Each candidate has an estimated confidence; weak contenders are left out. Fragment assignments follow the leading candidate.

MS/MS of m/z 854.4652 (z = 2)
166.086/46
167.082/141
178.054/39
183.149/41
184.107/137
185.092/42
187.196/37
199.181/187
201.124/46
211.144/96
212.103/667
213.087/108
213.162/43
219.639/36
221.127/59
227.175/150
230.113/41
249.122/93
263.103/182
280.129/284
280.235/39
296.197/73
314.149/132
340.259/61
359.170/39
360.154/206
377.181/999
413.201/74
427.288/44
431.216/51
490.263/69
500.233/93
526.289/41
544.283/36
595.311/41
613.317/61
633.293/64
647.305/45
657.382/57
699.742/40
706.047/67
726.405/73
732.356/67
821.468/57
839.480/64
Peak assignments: y1 +F at 166.086 | y2 +N at 280.129 | y3 +P at 377.181 | y4 +L at 490.263 | b2 +LI at 227.175 | b3 +L at 340.259 | b4 +S at 427.288 | b6 +ET at 657.382 | y2-17 at 263.103 | y3-18 at 359.170 | y3-17 at 360.154 | b7-18 at 726.405 | b8-18 at 839.480 | a2 at 199.181 | int. LP-28 at 183.149 | int. PN-28 at 184.107 | int. LS at 201.124 | int. LP at 211.144 | int. PN at 212.103 | int. LSET at 431.216
Rank 1: LILSETSIFDVLPNF
Estimated confidence: 99%
Mods: none | Chemical formula: C81H126N16O24 | Cleavages seen: 8 of 14 | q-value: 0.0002 | Protein match: Acetyl-CoA carboxylase 1 (ACACA, Q13085) | Precursor neutral mass: 1706.916 Da | Order not shown by the fragments: E5-T6, S7-V11

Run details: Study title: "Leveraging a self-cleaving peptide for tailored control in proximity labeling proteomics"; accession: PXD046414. The biological material was derived from Homo sapiens. Recorded for this sample: material: cells; extract: streptavidin pull-down of biotinylated proteins. The digest was prepared with trypsin. Spectra from Q Exactive HF. Fragment m/z values are singly charged equivalents where a charge could be assigned, and as recorded otherwise.